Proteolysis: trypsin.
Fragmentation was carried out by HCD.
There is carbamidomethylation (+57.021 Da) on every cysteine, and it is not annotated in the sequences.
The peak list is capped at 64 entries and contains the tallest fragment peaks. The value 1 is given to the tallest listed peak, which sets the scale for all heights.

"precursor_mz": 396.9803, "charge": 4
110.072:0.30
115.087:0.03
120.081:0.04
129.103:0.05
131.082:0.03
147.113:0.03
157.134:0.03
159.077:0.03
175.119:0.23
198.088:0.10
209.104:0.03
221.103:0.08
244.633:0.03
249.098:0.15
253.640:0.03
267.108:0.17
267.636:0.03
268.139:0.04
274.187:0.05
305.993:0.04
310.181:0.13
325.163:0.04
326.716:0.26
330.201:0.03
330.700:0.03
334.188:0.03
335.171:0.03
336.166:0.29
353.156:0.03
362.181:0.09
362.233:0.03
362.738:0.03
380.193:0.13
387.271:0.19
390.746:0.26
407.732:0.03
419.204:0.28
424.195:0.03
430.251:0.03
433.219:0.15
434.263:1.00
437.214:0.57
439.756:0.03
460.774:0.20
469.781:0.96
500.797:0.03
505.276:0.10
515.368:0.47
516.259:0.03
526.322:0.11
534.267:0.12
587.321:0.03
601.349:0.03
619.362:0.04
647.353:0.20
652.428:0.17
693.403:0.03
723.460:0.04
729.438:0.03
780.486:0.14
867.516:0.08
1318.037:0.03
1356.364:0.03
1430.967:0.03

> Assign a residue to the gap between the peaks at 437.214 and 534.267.
Subtraction gives 97.053, which matches the residue mass of proline (P) (97.053).

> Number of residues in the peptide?
The peptide is 15 residues long.

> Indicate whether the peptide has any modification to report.
No, none.

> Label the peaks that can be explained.
H immonium 110.072
int(AS-28) 131.082
int(AS) 159.077
y1 175.119
int(AH) 209.104
b2-18 249.098
b2 267.108
b5^2+ 267.636
y2 274.187
y5^2+ 326.716
int(SGAH) 353.156
b3-18 362.181
y6^2+ 362.233
b3 380.193
y3 387.271
y7^2+ 390.746
b4-18 419.204
y8^2+ 434.263
b4 437.214
y9-18^2+ 460.774
y9^2+ 469.781
y4 515.368
b5-18 516.259
y10^2+ 526.322
b5 534.267
b6 647.353
y5 652.428
y6 723.460
y7 780.486
y8 867.516

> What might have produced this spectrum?
EHLGPLASGAHKLVR
P(correct): 0.99

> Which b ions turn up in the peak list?
b2, b3, b4, b5 and b6.

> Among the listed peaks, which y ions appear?
y1, y2, y3, y4, y5, y6, y7, y8, y9 and y10.

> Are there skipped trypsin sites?
1 missed: after K12.

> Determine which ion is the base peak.
m/z 434.263 is assigned as y8^2+, that is, the last 8 residues (SGAHKLVR), charge 2+.